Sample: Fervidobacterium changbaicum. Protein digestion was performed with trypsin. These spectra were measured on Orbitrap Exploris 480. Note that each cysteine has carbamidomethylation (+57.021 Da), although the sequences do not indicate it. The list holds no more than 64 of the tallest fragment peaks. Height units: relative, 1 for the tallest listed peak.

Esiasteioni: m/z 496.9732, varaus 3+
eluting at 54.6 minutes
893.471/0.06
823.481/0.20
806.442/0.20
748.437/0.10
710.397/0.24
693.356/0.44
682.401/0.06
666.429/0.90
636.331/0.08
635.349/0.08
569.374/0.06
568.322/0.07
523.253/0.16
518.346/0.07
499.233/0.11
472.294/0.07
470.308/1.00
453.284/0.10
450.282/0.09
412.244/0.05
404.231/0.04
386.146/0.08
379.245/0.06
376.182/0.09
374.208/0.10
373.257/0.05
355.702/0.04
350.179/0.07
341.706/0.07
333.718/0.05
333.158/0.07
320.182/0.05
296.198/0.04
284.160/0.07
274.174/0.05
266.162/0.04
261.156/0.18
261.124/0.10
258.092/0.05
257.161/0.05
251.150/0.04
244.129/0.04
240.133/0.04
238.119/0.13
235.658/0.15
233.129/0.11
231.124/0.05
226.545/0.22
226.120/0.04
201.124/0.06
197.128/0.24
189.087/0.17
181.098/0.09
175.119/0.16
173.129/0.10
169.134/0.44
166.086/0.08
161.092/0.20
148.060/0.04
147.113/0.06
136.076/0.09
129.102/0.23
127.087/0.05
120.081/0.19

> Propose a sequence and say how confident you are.
KHLAPYLPVPVVR (confident)

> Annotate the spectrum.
[(136.076, "imm Y"), (169.134, "internal-PV-CO"), (175.119, "y1"), (197.128, "internal-PV"), (233.129, "internal-PY-CO"), (235.658, "y4^2"), (251.150, "internal-HL"), (257.161, "y2-NH3"), (261.124, "internal-PY"), (266.162, "b2"), (274.174, "b5^2"), (296.198, "internal-VPV"), (333.718, "y6^2"), (355.702, "b6^2"), (373.257, "y3"), (374.208, "internal-PYL"), (379.245, "b3"), (412.244, "b7^2"), (450.282, "b4"), (453.284, "y4-NH3"), (470.308, "y4"), (569.374, "y5"), (666.429, "y6"), (682.401, "a6"), (710.397, "b6"), (823.481, "b7")]
Likely co-fragmented peptide: TSIGIFDNK, charge 2, m/z 497.76; its peaks: y1 147.113, b2 189.087, y2 261.156, y3 376.182, y4 523.253, y5 636.331, y6 693.356, y7 806.442, y8 893.471